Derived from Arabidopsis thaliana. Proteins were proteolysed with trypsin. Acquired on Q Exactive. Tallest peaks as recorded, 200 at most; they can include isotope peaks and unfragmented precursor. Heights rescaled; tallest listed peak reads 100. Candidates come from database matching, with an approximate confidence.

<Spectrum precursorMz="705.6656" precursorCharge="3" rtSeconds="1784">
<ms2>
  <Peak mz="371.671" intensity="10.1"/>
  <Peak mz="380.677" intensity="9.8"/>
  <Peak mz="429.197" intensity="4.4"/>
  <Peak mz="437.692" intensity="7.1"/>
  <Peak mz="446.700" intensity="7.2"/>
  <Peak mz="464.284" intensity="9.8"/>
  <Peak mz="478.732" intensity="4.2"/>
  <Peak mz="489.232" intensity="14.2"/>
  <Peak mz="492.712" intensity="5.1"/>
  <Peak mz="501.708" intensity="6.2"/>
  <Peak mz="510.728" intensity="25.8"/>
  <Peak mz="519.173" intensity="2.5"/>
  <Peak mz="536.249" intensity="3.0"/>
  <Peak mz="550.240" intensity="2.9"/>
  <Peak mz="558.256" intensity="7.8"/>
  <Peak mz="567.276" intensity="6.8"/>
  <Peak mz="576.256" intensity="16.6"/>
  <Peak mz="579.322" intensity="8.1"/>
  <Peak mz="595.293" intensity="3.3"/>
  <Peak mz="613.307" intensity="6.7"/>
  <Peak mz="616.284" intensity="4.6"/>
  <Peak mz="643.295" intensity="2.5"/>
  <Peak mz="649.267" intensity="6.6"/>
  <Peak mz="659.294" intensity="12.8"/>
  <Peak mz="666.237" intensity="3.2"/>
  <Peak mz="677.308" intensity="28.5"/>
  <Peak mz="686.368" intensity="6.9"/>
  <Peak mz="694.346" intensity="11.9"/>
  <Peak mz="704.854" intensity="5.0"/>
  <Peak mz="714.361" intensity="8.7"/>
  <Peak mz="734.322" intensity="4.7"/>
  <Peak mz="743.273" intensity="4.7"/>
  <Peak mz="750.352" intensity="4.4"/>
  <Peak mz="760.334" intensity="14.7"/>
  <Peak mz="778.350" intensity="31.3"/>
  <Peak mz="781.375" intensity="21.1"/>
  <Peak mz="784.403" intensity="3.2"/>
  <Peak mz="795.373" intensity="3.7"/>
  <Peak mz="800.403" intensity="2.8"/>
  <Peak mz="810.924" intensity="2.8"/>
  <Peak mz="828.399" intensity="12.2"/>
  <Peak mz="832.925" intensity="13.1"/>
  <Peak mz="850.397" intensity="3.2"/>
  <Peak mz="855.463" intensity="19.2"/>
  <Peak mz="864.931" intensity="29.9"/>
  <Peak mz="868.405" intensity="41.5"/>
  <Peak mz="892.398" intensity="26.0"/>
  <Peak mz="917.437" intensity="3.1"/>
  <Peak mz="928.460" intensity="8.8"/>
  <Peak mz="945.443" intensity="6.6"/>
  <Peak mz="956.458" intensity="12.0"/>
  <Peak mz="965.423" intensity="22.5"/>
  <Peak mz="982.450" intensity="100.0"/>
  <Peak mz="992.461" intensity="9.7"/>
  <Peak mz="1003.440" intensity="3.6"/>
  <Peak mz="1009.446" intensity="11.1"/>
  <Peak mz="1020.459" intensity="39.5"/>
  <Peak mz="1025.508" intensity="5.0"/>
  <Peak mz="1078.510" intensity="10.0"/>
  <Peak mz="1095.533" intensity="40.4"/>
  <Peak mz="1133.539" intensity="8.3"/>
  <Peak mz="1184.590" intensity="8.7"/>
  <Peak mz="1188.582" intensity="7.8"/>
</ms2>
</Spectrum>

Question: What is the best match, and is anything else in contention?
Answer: RM(ox)NASTTNQLNSSDDFLGK, probability 99%

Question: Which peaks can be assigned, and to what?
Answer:
982.450,y9+
868.405,y8+
1095.533,y10+
1020.459,b9+
778.350,b7+
677.308,b6+
892.398,b8+
510.728,b9++
965.423,y9-NH3+
781.375,y7+
576.256,b5+
760.334,b7-H2O+
489.232,b4+
659.294,b6-H2O+
828.399,b8-CH4SO+
956.458,b9-CH4SO+
694.346,y6+
1078.510,y10-NH3+
464.284,y4+
380.677,b7-H2O++
992.461,a9+
1133.539,b10+
579.322,y5+
558.256,b5-H2O+
446.700,b8++
437.692,b8-H2O++
567.276,b10++
613.307,b6-CH4SO+
1003.440,b9-NH3+
850.397,y8-H2O+

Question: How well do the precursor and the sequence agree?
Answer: m/z (calc) = 705.6639; error = +2.4 ppm.

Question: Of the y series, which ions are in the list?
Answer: y4, y5, y6, y7, y8, y9 and y10.

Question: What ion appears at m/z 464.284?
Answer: m/z 464.284 is due to y4+, that is, the last 4 residues (FLGK), charge 1+.

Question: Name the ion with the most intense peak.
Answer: Peak at m/z 982.450, assigned y9+: the last 9 residues (NSSDDFLGK), charge 1+.